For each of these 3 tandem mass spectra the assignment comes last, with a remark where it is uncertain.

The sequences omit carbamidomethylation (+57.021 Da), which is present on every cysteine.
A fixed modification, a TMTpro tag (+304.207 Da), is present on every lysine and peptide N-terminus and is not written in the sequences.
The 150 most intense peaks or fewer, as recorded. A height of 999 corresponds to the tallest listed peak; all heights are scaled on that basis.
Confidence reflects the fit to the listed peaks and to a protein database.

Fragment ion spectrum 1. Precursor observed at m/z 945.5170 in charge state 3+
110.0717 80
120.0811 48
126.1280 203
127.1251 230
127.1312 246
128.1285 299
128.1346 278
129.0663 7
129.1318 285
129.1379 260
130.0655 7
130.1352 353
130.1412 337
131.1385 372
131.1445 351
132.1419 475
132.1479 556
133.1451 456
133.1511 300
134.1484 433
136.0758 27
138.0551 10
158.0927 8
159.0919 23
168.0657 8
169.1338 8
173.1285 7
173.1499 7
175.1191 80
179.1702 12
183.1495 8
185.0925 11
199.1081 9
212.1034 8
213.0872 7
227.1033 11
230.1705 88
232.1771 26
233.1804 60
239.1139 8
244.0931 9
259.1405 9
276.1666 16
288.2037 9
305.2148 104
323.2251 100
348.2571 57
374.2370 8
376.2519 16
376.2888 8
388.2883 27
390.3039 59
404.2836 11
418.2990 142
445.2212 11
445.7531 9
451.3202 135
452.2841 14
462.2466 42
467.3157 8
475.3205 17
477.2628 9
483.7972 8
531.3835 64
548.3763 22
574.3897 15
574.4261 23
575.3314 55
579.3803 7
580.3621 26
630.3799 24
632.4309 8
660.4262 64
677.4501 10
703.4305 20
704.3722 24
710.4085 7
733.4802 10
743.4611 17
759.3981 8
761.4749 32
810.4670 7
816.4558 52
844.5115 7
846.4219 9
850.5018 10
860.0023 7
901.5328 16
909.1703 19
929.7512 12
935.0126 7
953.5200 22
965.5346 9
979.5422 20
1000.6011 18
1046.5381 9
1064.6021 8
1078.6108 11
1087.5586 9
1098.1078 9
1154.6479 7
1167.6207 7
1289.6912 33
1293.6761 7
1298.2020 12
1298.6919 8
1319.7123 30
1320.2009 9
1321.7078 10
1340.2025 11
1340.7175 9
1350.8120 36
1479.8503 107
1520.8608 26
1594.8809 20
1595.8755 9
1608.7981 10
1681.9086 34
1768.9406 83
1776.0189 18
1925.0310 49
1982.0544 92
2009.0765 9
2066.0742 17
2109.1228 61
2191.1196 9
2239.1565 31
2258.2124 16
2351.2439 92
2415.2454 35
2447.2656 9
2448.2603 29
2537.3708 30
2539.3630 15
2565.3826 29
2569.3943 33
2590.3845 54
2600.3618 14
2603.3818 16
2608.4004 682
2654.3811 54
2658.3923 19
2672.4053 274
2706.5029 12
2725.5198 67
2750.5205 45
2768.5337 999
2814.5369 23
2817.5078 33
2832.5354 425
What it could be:
#1 ILETM[+15.9949]GVSSDETKLEIWTR via the M+2 peak (confidence 99%)
Stretches of unproven order: T12-L14
Ions assigned:
132.1479,reporter
132.1419,reporter
133.1451,reporter
134.1484,reporter
2832.5354,prec
131.1385,reporter
130.1352,reporter
131.1445,reporter
130.1412,reporter
133.1511,reporter
128.1285,reporter
129.1318,reporter
128.1346,reporter
129.1379,reporter
127.1312,reporter
127.1251,reporter
126.1280,reporter
418.2990,b1
1479.8503,y9
305.2148,whole tag
2351.2439,y18-CH4SO
1768.9406,y12
175.1191,y1
531.3835,b2
660.4262,b3
2109.1228,y16-CH4SO
390.3039,a1
575.3314,y4
1925.0310,y14
462.2466,y3
1350.8120,y8
2415.2454,y18
1681.9086,y11
1289.6912,b10-CH4SO
761.4749,b4
704.3722,y5
159.0919,immonium W
1594.8809,y10
1000.6011,b7-CH4SO
743.4611,b4-H2O
2258.2124,b15
901.5328,b6-CH4SO
276.1666,y2
2539.3630,b17-H2O
445.2212,y3-NH3
733.4802,a4
1595.8755,y10 isotope
965.5346,b6
259.1405,y2-NH3
158.0927,y1-NH3
632.4309,a3
1064.6021,b7
844.5115,b5-CH4SO

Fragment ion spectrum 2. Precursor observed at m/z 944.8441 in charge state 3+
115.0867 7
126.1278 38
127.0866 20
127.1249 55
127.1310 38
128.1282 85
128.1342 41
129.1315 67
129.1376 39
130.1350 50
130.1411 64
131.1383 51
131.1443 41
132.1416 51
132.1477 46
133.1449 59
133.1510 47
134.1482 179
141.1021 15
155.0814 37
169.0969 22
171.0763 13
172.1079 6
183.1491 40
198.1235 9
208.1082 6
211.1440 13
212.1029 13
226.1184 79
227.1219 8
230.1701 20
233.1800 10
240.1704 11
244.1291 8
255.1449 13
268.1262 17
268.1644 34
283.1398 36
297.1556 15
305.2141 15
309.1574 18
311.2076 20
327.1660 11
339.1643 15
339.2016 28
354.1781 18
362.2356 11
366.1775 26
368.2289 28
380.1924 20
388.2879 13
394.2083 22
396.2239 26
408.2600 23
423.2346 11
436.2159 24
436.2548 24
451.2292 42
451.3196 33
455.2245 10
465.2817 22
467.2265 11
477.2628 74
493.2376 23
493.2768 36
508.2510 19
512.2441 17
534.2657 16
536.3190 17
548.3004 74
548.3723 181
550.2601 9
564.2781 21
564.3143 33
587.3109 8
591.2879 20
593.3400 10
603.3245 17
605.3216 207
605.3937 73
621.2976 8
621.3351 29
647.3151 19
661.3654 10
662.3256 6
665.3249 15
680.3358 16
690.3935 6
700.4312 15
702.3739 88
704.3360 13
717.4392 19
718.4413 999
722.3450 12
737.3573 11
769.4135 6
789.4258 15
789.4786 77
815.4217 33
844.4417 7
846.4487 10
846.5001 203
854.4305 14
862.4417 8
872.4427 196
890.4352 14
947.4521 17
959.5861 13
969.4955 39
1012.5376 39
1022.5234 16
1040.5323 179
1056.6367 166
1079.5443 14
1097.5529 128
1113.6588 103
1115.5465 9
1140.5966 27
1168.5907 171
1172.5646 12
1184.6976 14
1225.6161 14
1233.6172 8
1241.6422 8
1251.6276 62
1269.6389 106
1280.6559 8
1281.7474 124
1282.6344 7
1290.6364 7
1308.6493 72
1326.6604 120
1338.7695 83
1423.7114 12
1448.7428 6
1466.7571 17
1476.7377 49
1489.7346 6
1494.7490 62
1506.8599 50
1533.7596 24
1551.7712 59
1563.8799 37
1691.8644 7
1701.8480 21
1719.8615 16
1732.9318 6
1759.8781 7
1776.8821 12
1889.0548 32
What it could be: none found

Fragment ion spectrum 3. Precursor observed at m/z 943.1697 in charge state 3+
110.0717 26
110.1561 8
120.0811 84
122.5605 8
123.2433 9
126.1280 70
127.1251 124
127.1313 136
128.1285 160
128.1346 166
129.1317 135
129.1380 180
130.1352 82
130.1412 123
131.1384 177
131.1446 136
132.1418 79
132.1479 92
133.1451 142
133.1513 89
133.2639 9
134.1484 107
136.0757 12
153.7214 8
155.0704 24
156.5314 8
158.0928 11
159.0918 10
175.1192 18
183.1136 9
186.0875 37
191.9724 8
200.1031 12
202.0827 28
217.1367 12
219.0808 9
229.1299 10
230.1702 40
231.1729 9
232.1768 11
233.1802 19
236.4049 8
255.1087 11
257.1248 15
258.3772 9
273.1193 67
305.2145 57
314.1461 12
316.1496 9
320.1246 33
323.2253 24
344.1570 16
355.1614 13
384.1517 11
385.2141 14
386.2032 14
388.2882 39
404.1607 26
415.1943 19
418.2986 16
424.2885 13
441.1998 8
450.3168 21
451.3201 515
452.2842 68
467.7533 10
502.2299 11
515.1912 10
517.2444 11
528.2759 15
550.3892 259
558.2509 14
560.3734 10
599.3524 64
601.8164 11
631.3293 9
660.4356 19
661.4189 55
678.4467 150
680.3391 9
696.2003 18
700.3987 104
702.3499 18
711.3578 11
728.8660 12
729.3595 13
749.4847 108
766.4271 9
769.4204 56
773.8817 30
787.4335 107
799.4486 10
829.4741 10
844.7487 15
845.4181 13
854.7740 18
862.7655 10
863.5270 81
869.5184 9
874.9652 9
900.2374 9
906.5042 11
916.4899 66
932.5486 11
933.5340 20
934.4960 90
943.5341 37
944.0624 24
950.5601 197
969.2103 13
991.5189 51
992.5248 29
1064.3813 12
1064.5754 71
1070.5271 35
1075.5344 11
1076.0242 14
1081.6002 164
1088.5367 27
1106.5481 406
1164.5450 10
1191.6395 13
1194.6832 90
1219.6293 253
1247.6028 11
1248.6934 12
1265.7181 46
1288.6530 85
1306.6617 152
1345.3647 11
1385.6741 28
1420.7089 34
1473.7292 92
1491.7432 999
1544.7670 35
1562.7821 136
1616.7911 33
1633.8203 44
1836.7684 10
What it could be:
#1 FFTSFGN[+0.9840]LSNAAAIMSNAQVK (confidence 99%)
Mass error: +0.0 ppm
Stretches of unproven order: none
Ions assigned:
1491.7432,b11
451.3201,y1
1106.5481,b7
550.3892,y2
1219.6293,b8
950.5601,y6
129.1380,reporter
131.1384,reporter
128.1346,reporter
1081.6002,y7
128.1285,reporter
1306.6617,b9
678.4467,y3
133.1451,reporter
131.1446,reporter
127.1313,reporter
1562.7821,b12
129.1317,reporter
127.1251,reporter
130.1412,reporter
749.4847,y4
134.1484,reporter
787.4335,b4
700.3987,b3
1473.7292,b11-H2O
132.1479,reporter
934.4960,b5
1194.6832,y8
133.1513,reporter
1288.6530,b9-H2O
120.0811,immonium F
130.1352,reporter
863.5270,y5
132.1418,reporter
126.1280,reporter
452.2842,b1
273.1193,internal SNA
916.4899,b5-H2O
599.3524,b2
305.2145,whole tag
769.4204,b4-H2O
661.4189,y3-NH3
991.5189,b6
1265.7181,y9
1633.8203,b13
186.0875,internal NA
1544.7670,b12-H2O
1420.7089,b10
1616.7911,b13-NH3
320.1246,internal FGN[+0.9840]
992.5248,b6 isotope
202.0827,internal SN
1088.5367,b7-H2O
404.1607,internal MSNA
933.5340,y6-NH3
660.4356,y3-H2O
344.1570,internal SNAA
257.1248,internal NAA
386.2032,internal LSNA
1191.6395,a8
424.2885,a1
314.1461,internal NAQ
200.1031,internal AQ
1248.6934,y9-NH3
906.5042,a5
932.5486,y6-H2O
158.0928,internal NA-CO
255.1087,internal SNA-H2O
316.1496,internal N[+0.9840]LS
219.0808,internal MS

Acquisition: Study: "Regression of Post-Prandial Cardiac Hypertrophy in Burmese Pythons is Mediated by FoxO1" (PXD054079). Source species: Python bivittatus. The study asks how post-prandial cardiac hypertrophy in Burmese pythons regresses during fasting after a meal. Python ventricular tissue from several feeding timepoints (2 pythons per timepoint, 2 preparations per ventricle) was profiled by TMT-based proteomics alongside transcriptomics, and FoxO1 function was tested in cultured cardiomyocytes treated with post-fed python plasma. Conditions of this sample: material: heart ventricle tissue; mixed: pooled feeding timepoints (TMT multiplex). The protease here was trypsin. Note that the instrument was Q Exactive HF-X. These are deconvoluted peaks, so an ion of higher charge, the precursor included, can appear at its 1+ m/z.